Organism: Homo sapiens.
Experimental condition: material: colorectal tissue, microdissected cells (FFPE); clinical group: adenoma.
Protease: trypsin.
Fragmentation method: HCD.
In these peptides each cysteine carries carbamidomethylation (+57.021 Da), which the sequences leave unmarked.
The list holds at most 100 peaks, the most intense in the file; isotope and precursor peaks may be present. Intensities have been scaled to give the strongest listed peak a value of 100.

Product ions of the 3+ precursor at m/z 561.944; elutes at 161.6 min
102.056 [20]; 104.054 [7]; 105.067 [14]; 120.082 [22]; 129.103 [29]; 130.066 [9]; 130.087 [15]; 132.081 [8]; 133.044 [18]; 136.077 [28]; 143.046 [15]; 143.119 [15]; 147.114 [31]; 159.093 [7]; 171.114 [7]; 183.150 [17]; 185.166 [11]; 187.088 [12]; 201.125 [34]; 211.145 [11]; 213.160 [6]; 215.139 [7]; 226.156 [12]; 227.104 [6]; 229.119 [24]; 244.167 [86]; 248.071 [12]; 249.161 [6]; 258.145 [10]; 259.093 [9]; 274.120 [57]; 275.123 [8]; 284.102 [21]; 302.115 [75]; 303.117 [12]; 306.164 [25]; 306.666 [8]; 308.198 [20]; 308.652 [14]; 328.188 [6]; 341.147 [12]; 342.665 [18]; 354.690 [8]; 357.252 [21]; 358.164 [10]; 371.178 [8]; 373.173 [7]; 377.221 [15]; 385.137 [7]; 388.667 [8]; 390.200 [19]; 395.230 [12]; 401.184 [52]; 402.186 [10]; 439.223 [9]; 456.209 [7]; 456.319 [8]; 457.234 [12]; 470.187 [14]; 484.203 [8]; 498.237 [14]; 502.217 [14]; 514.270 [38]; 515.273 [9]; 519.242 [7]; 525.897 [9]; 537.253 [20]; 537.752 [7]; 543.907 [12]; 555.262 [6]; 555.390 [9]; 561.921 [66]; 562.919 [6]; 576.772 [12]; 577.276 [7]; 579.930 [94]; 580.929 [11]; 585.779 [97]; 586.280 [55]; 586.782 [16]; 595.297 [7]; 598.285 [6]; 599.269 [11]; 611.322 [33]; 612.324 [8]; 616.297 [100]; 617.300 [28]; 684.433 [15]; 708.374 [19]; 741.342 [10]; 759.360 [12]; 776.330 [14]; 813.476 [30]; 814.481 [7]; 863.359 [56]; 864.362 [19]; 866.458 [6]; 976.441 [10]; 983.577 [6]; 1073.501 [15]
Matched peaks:
ion	m/z
y1 +K	147.114
y3 +NE	390.200
y4 +E	519.242
y5 +P	616.297
y5 2+	308.652
y6 +C	776.330
y6 2+	388.667
y7 +S	863.359
y8 +I	976.441
y9 +P	1073.501
y9 2+	537.253
y10 2+ +P	585.779
b2 +DW	302.115
b3 +V	401.184
b4 +I	514.270
b5 +P	611.322
b6 +P	708.374
y1-H2O	129.103
y1-NH3	130.087
y2-H2O	258.145
y3-NH3	373.173
y3-NH3 2+	187.088
y4-NH3	502.217
y5-H2O	598.285
y5-NH3	599.269
y10-H2O 2+	576.772
b2-H2O	284.102
a2	274.120
IP-CO internal	183.150
VI-CO internal	185.166
IS internal	201.125
IP internal	211.145
VI internal	213.160
PE internal	227.104
SC internal	248.071
IPP internal	308.198
PEN internal	341.147
PPIS internal	395.230
PENE internal	470.187
PPISC internal	555.262
imm E	102.056
imm C(cam)	133.044
imm W	159.093
a2 iso1	275.123
b2 iso1	303.117
b3 iso1	402.186
b4 iso1	515.273
y9 2+ iso1	537.752
y10-H2O 2+ iso1	577.276
y10 2+ iso1	586.280
y10 2+ iso2	586.782
b5 iso1	612.324
y5 iso1	617.300
y7 iso1	864.362
Assignment: DWVIPPISCPENEK
ID confidence: near certain, 99%
PTMs: only the fixed ones; Formula: C75H114N18O24S; Calculated mass: 1682.7974 Da; Matched intensity: 61%; Cleavages seen: 11 of 13; Protein: Cadherin-1 (CDH1, P12830); Species: Homo sapiens; Precursor neutral mass: 1682.810 Da